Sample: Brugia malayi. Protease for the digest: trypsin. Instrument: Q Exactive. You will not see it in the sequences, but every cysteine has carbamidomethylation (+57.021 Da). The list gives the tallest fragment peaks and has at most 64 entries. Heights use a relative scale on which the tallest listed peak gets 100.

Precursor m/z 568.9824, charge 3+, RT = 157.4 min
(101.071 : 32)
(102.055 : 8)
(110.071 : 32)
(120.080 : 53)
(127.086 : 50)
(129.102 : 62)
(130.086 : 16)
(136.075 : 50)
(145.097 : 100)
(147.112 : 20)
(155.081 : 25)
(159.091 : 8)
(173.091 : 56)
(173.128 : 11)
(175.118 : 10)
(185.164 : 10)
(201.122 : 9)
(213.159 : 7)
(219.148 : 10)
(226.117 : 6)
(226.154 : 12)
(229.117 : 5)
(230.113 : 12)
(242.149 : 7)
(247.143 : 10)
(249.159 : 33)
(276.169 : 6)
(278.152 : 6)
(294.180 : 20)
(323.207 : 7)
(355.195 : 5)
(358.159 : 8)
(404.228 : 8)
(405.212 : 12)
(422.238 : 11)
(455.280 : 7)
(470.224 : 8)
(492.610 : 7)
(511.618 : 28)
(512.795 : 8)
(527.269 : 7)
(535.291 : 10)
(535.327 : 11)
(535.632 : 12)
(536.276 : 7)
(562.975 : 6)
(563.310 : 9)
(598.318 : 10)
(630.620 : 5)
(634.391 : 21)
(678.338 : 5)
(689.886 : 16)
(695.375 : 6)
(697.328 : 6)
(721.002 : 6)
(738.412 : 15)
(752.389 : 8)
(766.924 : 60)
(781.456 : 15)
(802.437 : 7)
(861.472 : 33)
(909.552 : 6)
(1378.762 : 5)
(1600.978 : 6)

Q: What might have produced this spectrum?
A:
- TAGPPKEDKFVIQFK | 99%

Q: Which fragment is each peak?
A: 101.07 -> immonium Q, 102.06 -> immonium E, 120.08 -> immonium F, 129.10 -> y_1-18, 130.09 -> y_1-17, 145.10 -> a_2, 147.11 -> y_1, 155.08 -> b_2-18, 173.09 -> b_2, 185.16 -> VI-28 internal, 213.16 -> VI internal, 219.15 -> FV-28 internal, 226.12 -> AGP internal, 226.15 -> PK internal, 230.11 -> b_3, 242.15 -> IQ internal, 247.14 -> FV internal, 276.17 -> y_2-18, 294.18 -> y_2, 323.21 -> PPK internal, 355.20 -> PKE internal, 404.23 -> y_3-18, 405.21 -> y_3-17, 422.24 -> y_3, 455.28 -> y_7(2+), 470.22 -> PKED internal, 492.61 -> y_12(3+), 511.62 -> y_13(3+), 512.80 -> y_8(2+), 527.27 -> b_10-18(2+), 535.29 -> b_6-17, 535.33 -> y_4, 536.28 -> b_10(2+), 562.98 -> precursor-18(3+), 563.31 -> precursor-17(3+), 598.32 -> PKEDK internal, 634.39 -> y_5, 689.89 -> y_11(2+), 738.41 -> y_12(2+), 766.92 -> y_13(2+), 781.46 -> y_6, 802.44 -> y_14(2+), 909.55 -> y_7, 1378.76 -> y_11